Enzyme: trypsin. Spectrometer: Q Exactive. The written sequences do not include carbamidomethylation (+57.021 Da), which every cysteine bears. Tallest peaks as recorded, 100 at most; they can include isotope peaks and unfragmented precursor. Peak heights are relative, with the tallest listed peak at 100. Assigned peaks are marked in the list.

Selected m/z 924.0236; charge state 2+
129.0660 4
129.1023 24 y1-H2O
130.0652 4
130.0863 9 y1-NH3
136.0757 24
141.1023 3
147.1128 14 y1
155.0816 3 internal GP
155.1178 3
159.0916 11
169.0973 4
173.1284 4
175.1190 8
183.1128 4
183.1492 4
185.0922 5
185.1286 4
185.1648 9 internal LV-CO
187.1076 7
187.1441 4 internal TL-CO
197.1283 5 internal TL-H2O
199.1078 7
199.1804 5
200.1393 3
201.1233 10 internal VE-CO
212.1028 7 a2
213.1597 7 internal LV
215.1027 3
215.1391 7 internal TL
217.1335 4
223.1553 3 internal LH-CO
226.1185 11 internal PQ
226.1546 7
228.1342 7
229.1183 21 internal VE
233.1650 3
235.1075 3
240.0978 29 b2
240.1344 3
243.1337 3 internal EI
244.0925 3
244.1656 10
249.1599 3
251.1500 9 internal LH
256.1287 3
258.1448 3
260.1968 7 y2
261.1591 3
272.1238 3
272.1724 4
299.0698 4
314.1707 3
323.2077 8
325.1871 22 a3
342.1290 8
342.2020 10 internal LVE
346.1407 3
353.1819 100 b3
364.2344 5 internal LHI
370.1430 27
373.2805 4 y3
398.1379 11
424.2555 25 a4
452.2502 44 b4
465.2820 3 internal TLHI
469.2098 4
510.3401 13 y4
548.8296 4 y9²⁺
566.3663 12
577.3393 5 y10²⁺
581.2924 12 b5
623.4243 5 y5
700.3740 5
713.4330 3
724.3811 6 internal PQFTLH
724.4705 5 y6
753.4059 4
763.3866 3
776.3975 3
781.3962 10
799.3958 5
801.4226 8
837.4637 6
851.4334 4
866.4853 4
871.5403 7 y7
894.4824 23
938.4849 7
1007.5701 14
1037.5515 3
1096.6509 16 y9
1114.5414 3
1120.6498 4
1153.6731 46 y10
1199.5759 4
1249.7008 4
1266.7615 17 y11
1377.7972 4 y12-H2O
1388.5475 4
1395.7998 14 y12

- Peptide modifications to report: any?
  Yes, list cyclisation to pyroglutamate on the N-terminus.

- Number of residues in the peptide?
  It has 16 residues.

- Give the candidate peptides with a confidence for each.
  (pyro)-QQLVEIGPQFTLHIIK
How sure: 99%

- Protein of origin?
  Ribosome biogenesis protein BRX1, putative (PF3D7_0729400, Q8IBG5), residues 339 to 354.

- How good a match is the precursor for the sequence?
  Calculated m/z: 924.0249; error: -1.4 ppm.

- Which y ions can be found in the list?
  y1, y2, y3, y4, y5, y6, y7, y9, y10, y11 and y12.